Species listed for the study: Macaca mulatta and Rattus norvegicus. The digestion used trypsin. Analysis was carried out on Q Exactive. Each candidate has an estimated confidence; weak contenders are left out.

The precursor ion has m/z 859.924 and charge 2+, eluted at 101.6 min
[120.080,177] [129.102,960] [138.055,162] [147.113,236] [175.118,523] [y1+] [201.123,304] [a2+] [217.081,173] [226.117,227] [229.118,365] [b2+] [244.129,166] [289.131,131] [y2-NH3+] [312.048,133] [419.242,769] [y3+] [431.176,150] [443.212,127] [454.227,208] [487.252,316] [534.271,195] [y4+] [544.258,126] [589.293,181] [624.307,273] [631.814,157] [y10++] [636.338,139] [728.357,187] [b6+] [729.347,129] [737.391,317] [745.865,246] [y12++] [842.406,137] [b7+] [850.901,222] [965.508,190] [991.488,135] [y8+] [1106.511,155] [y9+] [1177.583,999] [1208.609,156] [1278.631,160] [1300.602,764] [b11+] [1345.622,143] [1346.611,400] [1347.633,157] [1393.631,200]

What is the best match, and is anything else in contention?
VEVERDNLTEDIMR
Est. probability: 99%
Also possible: none in contention
Probably co-isolated: VDIDTPDIDIHGPEGK [z=2] - 147.113 (y1+) | 443.212 (b4+) | 487.252 (y5+) | 544.258 (b5+) | 624.307 (y6+) | 737.391 (y7+) | 965.508 (y9+) | 1177.583 (y11+) | 1278.631 (y12+)